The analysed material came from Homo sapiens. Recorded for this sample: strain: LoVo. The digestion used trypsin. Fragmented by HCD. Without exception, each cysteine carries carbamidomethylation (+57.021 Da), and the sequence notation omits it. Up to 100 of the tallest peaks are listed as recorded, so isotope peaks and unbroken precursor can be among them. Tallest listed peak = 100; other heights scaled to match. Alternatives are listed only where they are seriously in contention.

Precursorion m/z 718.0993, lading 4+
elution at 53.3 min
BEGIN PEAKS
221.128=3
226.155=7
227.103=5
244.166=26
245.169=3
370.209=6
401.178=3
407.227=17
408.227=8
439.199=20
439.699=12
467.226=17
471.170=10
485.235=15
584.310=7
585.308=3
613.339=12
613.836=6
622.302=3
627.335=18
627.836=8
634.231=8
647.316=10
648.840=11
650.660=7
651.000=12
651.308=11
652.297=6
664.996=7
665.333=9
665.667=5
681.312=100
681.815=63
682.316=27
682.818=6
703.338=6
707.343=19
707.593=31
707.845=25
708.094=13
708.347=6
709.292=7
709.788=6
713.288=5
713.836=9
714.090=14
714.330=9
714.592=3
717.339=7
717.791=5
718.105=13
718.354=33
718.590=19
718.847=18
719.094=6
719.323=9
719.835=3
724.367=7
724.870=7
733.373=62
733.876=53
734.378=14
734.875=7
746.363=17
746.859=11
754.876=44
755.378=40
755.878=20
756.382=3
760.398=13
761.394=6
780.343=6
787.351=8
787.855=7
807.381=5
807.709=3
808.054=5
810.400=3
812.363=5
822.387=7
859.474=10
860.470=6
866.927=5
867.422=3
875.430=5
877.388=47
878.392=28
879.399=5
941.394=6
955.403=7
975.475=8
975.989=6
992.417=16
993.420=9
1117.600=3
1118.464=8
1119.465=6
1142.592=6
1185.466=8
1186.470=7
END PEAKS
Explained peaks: 244.166 -> y2 +PK; 407.227 -> y3 +Y; 651.308 -> y5 +ED; 780.343 -> y6 +E; 877.388 -> y7 +P; 439.199 -> y7 2+; 992.417 -> y8 +D; 681.312 -> y12 2+; 787.351 -> y14 2+ +PD; 401.178 -> b3 +ERD; 647.316 -> b5 +VF; 760.398 -> b6 +L; 859.474 -> b7 +V; 648.840 -> b10 2+ +K[Carbamyl]EH; 754.876 -> b12 2+ +PD; 875.430 -> b15 2+ +PGS; 664.996 -> b17 3+ +KD; 226.155 -> y2-H2O; 1142.592 -> b9-NH3; 746.363 -> b12-NH3 2+; 866.927 -> b15-NH3 2+; 713.836 -> precursor-NH3 4+; 227.103 -> internal-PE; 370.209 -> internal-PGSK; 471.170 -> internal-DPEE; 485.235 -> internal-PGSKD; 634.231 -> internal-PEEDY; 245.169 -> y2 M+1; 408.227 -> y3 M+1; 439.699 -> y7 2+ M+1; 665.333 -> b17 3+ M+1; 665.667 -> b17 3+ M+2; 681.815 -> y12 2+ M+1; 682.316 -> y12 2+ M+2; 682.818 -> y12 2+ M+3; 714.090 -> precursor-NH3 4+ M+1; 746.859 -> b12-NH3 2+ M+1; 755.378 -> b12 2+ M+1; 755.878 -> b12 2+ M+2; 756.382 -> b12 2+ M+3; 787.855 -> y14 2+ M+1; 860.470 -> b7 M+1; 867.422 -> b15-NH3 2+ M+1; 878.392 -> y7 M+1; 879.399 -> y7 M+2; 993.420 -> y8 M+1
Leading candidate: ERDVFLVK[Carbamyl]EHPDPGSKDPEEDYPK
Posterior probability: 0.99
Explained intensity: 55%; Bond coverage: 13 of 23; Source protein: Set1/Ash2 histone methyltransferase complex subunit ASH2 (ASH2L, Q9UBL3); Protein's organism: Homo sapiens; Neutral mass: 2868.368 Da